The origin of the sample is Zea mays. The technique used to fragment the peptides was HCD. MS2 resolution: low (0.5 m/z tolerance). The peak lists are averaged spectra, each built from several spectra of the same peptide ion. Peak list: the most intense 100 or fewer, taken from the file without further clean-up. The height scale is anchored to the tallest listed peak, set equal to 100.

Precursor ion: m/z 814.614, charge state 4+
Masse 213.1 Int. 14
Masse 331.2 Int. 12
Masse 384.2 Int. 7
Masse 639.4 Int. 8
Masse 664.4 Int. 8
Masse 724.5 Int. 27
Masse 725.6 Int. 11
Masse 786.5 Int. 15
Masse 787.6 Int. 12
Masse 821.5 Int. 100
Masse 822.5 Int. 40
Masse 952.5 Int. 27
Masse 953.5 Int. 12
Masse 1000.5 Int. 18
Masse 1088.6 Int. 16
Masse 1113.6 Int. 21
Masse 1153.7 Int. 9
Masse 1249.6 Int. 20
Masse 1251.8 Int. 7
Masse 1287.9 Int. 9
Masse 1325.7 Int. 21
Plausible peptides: {"MGSMAGFPGFEAHFVDLPDPAEMPPHADER": 0.60}
Ions assigned: 724.5 = y_6; 821.5 = y_7; 952.5 = y_8; 1249.6 = y_11; 1287.9 = y_23++; 664.4 = b_7-H2O; 725.6 = y_6 13C; 822.5 = y_7 13C; 953.5 = y_8 13C